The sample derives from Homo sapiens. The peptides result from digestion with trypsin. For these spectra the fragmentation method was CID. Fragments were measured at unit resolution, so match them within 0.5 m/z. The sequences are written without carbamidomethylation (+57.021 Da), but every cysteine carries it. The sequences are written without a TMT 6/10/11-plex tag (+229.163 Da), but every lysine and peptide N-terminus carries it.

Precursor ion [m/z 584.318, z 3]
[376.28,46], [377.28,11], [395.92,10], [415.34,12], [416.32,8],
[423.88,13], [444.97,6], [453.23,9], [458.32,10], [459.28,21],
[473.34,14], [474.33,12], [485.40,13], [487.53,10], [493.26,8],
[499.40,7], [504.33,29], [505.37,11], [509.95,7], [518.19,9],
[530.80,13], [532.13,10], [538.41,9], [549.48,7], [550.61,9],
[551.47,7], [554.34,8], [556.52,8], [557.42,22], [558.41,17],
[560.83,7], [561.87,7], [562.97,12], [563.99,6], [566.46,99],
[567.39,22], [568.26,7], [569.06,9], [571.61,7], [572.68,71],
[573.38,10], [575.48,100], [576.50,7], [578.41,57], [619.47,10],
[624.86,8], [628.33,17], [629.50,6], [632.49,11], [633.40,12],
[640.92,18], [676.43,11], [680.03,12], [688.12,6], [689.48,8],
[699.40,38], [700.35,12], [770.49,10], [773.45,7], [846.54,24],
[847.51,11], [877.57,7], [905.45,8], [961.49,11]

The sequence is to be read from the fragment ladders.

The neutral mass of the precursor (m/z 584.318, 3+) is 1749.932 Da.

Here is the y series, read from the C-terminus and starting from water plus a proton (19.018):
y1 376.28: +357.26 = K(+229.16)
y2 504.33: +128.05 = Q
y3 619.47: +115.14 = D
y4 676.43: +56.96 = G
y6 905.45: +229.02 = a gap consistent with D + N, or Q + T
The gap from the last y ion to the whole peptide (MH+) is 845.49, which corresponds to a gap, not read here

Reading from the N-terminal end, the b series starts at a proton (1.007):
b2 458.32: +457.31 = a gap consistent with D + L/I, or E + V, or M + P, or N + N, after taking off the terminal +229.16
b3 557.42: +99.10 = V
b4 628.33: +70.91 = A
b5 699.40: +71.07 = A
b6 846.54: +147.14 = F
b7 961.49: +114.95 = D

Joining the ladders at b 961.49 and y 676.43: 114.03 = N

What the steps support is {457.31}VAAFDNGDQK; they leave the rest open.

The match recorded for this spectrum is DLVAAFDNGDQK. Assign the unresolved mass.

[+229.1629]-DL accounts for the 457.31 gap (calc. 457.274).
Its calculated mass is 1749.930 Da, and the precursor gives 1749.932.

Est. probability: 0.99
Peaks accounted for:
- 578.41: prec-H2O³⁺
- 376.28: y1
- 699.40: b5
- 504.33: y2
- 846.54: b6
- 557.42: b3
- 628.33: b4
- 423.88: b6²⁺
- 700.35: b5+i
- 676.43: y4
- 847.51: b6+i
- 377.28: y1+i
- 505.37: y2+i
- 961.49: b7
- 458.32: b2
- 619.47: y3
- 395.92: y5²⁺
- 538.41: b8²⁺
- 453.23: y6²⁺
- 905.45: y6
- 773.45: y5-NH3
- 629.50: b4+i